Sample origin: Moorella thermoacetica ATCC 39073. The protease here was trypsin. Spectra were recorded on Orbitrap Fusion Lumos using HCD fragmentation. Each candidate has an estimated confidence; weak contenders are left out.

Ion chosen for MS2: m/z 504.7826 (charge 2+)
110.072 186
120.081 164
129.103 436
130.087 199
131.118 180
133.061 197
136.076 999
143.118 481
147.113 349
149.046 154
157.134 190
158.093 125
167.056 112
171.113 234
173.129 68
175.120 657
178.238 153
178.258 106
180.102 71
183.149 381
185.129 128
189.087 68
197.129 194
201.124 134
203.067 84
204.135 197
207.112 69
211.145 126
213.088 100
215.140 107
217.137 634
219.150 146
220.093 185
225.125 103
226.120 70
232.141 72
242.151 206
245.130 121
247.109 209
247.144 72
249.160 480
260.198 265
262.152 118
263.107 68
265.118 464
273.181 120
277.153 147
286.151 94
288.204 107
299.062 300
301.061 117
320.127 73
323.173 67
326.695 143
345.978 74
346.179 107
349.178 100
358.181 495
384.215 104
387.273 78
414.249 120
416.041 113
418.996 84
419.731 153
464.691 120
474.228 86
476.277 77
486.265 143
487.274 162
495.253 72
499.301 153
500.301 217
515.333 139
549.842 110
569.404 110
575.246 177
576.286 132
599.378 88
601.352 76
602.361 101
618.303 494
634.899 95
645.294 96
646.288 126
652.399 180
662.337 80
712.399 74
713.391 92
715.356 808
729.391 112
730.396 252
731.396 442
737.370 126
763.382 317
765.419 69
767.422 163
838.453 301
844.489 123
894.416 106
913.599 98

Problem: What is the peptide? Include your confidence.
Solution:
1) GLADHQVIR: 99%

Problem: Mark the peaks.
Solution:
110.072  immonium H
143.118  a2
158.093  y1-NH3
171.113  b2
175.120  y1
242.151  b3
288.204  y2
326.695  y5(2+)
384.215  y6(2+)
387.273  y3
419.731  y7(2+)
476.277  y8(2+)
515.333  y4
652.399  y5
767.422  y6
838.453  y7

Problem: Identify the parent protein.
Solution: CRISPR-associated helicase, Cas3 family (Moth_1729, Q2RHQ9), residues 467 to 475 (shared; other genes: 1).

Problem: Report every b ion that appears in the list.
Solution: b2 and b3.